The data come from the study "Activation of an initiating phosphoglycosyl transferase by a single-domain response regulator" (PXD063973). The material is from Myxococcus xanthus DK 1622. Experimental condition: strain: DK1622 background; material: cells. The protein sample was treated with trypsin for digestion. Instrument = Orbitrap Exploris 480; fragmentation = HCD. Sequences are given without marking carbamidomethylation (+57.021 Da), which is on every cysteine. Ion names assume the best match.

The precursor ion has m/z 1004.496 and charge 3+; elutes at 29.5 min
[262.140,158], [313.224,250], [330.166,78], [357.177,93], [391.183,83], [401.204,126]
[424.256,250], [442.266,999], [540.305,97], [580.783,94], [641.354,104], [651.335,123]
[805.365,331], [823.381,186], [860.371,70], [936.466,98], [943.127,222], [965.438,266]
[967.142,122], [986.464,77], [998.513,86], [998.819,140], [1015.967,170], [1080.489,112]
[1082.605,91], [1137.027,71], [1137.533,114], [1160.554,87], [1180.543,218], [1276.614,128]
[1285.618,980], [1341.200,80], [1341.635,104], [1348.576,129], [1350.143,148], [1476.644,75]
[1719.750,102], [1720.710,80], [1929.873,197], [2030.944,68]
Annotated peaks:
262.140 → y2
391.183 → y3
651.335 → y5
823.381 → y7
936.466 → y8
1160.554 → y10
580.783 → y10 2+
1719.750 → y15
860.371 → y15 2+
1929.873 → y17
965.438 → y17 2+
1015.967 → y18 2+
1080.489 → y19 2+
1137.027 → y20 2+
1180.543 → y21 2+
1285.618 → y23 2+
1350.143 → y24 2+
943.127 → y25 3+
313.224 → b3
442.266 → b4
1082.605 → b10
1276.614 → y23-H2O 2+
424.256 → b4-H2O
998.819 → prec-NH3 3+
330.166 → int SLE
540.305 → int PISLE
641.354 → int PISLET
1137.533 → y20 2+ isotope
Call: IAKEPISLETPIGEEEDSHLGDFIEDK (very high)
Chemical formula: C132H207N31O49; Monoisotopic mass: 3010.4659 Da; Cleavages seen: 15 of 26; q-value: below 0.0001; Order not fixed by the main ion series: I1-A2, P5-I6, P11-I12, G13-D17, S18-H19, G21-D22, F23-I24, D26-K27